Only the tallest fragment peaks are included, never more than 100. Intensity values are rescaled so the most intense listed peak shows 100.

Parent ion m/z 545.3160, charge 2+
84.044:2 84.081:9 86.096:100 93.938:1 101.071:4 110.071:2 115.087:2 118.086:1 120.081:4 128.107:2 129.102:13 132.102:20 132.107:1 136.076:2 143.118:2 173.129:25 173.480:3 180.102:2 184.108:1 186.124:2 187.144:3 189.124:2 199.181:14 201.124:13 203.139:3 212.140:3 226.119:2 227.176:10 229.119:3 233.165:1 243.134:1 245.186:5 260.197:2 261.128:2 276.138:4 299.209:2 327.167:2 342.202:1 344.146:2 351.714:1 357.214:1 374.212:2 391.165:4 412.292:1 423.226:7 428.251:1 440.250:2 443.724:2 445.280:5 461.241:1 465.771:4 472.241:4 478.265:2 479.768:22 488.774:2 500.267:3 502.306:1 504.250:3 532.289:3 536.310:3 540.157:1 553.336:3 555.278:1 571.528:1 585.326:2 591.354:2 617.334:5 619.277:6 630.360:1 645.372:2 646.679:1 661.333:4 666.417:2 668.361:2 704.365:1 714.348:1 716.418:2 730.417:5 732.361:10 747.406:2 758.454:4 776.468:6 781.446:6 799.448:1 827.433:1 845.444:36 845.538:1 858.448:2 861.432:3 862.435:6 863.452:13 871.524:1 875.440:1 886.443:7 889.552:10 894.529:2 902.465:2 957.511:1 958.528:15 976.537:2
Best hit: ILM(+15.99)KDIDIL 99%
PTMs: oxidation on M3; Calculated mass: 1088.6151 Da; Matched intensity: 62%; Bonds covered: 8 of 8; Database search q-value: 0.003; Order not fixed by the main ion series: none
Matched peaks:
* 84.081 = K-NH3 immonium
* 86.096 = L/I immonium
* 132.102 = y1
* 199.181 = a2
* 201.124 = int. DI-CO
* 227.176 = b2
* 229.119 = int. DI
* 245.186 = y2
* 261.128 = int. LM(+15.99)
* 276.138 = int. M(+15.99)K
* 342.202 = y3-H2O
* 344.146 = int. DID
* 357.214 = int. KDI
* 374.212 = b3
* 391.165 = int. M(+15.99)KD
* 423.226 = b7^2+
* 472.241 = int. KDID
* 479.768 = b8^2+
* 488.774 = y8^2+
* 502.306 = b4
* 504.250 = int. LM(+15.99)KD
* 536.310 = parent-H2O^2+
* 553.336 = b5-CH4SO
* 617.334 = b5
* 666.417 = b6-CH4SO
* 716.418 = y6
* 730.417 = b6
* 781.446 = b7-CH4SO
* 827.433 = b7-H2O
* 845.444 = b7
* 863.452 = y7
* 894.529 = b8-CH4SO
* 958.528 = b8
* 976.537 = y8

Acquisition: The biological material was derived from Homo sapiens. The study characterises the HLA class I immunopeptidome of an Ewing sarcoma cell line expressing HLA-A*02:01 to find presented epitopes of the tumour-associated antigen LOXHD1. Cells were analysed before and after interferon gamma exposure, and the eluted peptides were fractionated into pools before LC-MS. Sample conditions: run type: fraction series; strain: SK-N-MC expressing HLA-A*02:01; material: cells; health: Ewing sarcoma; treatment: interferon gamma; dose: 100 IU/mL; time: 24 h; extract: HLA class I peptides (bb7.2 immunoprecipitation); fraction: 1. Enzyme field: none; sample not digested. The instrument in this experiment was Orbitrap Fusion; ions were fragmented by HCD.